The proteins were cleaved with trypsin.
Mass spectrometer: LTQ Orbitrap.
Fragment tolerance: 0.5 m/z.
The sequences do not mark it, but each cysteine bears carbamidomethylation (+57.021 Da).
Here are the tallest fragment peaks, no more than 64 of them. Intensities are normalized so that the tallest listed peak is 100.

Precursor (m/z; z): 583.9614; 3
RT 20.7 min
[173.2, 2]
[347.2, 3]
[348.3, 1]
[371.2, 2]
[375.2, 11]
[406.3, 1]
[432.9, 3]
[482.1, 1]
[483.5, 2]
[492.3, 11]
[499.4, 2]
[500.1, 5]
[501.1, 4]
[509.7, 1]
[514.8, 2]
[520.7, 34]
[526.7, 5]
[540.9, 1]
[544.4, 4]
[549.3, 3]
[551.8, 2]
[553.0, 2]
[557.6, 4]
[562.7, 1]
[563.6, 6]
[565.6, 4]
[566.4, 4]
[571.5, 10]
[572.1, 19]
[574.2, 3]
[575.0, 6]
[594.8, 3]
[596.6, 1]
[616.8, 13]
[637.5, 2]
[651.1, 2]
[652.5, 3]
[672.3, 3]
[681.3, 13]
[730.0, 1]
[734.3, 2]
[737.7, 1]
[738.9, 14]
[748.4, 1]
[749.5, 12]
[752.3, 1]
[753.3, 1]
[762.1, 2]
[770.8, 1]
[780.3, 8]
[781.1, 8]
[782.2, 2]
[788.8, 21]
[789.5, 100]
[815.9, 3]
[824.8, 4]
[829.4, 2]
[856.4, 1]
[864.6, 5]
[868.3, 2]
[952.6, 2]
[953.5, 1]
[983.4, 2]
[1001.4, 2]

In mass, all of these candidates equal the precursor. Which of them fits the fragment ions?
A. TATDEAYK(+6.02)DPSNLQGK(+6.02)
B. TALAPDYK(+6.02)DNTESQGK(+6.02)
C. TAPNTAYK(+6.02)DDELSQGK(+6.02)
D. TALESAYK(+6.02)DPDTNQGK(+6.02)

Answer: A
Per candidate, the matched b and y ions number 18 for A, 5 for B, 5 for C and 5 for D.

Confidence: 99%
Peak annotations:
y5 565.6
y6 652.5
y7 749.5
y7^2+ 375.2
y8 864.6
y8^2+ 432.9
y9^2+ 500.1
y11^2+ 616.8
y12^2+ 681.3
y13^2+ 738.9
y14^2+ 789.5
y14-H2O^3+ 520.7
b6-H2O 571.5
b9-H2O 983.4
b9-H2O^2+ 492.3